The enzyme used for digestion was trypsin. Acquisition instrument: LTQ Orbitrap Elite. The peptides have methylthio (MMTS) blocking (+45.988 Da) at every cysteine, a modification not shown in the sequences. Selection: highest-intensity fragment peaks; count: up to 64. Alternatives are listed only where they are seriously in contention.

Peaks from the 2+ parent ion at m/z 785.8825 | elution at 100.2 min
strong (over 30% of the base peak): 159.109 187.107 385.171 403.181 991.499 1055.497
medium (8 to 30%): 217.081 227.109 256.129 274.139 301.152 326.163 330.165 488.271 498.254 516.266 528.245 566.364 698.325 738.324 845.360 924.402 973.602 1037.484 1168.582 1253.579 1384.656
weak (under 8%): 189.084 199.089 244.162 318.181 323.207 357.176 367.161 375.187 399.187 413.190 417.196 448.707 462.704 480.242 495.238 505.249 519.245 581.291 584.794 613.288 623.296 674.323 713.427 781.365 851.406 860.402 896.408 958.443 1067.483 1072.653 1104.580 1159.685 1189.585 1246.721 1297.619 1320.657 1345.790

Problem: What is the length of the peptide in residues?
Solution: A total of 13 residues.

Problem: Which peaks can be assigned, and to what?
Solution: 187.107 b2, 217.081 int SE, 256.129 b3-H2O, 274.139 b3, 318.181 y2, 330.165 int SEL, 375.187 a4, 385.171 b4-H2O, 403.181 b4, 488.271 a5, 495.238 int PIM[+15.9949]H, 498.254 b5-H2O, 516.266 b5, 519.245 y8-H2O²⁺, 584.794 y9²⁺, 623.296 int PIM[+15.9949]HQ, 698.325 y5, 738.324 int PIM[+15.9949]HQD, 781.365 y6-CH4SO, 845.360 y6, 958.443 y7, 991.499 y8-CH4SO, 1037.484 y8-H2O, 1055.497 y8, 1104.580 y9-CH4SO, 1168.582 y9, 1189.585 b11-CH4SO, 1253.579 b11, 1297.619 y10, 1320.657 y11-CH4SO, 1384.656 y11

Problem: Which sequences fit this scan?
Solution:
1) SVSELPIM[+15.9949]HQDWL (99%)

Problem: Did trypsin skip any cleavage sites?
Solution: No site was missed.

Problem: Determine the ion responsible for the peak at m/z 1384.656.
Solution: m/z 1384.656 represents y11, namely the last 11 residues (SELPIMHQDWL), charge 1+.

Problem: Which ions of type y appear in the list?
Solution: y2, y5, y6, y7, y8, y9, y10 and y11.